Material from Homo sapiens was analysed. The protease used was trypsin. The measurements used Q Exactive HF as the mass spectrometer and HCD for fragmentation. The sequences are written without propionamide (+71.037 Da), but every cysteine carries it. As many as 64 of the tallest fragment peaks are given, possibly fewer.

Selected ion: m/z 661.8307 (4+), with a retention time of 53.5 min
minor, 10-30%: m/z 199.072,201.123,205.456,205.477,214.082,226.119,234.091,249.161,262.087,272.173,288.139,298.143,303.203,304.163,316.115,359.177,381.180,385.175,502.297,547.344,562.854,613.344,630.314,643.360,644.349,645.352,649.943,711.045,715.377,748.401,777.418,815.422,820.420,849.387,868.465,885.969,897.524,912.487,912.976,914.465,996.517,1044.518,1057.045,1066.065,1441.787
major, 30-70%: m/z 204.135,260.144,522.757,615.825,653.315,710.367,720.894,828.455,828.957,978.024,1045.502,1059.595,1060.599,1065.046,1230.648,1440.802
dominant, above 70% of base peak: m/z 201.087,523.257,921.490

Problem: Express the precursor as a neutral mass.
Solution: 2643.294 Da, the result of (m/z minus 1.00728) times 4.

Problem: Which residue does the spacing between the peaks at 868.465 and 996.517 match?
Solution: That is a gap of 128.052, so it matches glutamine (Q) (residue mass 128.059).

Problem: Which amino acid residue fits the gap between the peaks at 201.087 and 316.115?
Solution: With a residue mass of 115.027, aspartate (D) matches the gap of 115.028.

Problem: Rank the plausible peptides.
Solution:
#1 AEDSICLADSKPLPHQNVTNHVGK | 90%

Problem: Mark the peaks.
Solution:
204.135,y2
303.203,y3
868.465,y8
996.517,y9
1230.648,y11
615.825,y11++
720.894,y13++
828.455,y15++
885.969,y16++
921.490,y17++
978.024,y18++
1065.046,y19++
710.367,y19+++
815.422,y22+++
201.087,b2
316.115,b3
912.487,y17-H2O++
912.976,y17-NH3++
359.177,internal CLA
828.957,y15++ 13C

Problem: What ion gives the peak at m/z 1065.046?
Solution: At m/z 1065.046: y19++, corresponding to the last 19 residues (CLADSKPLPHQNVTNHVGK), charge 2+.

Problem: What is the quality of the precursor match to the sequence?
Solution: The expected m/z is 661.8342, making the error -5.2 ppm.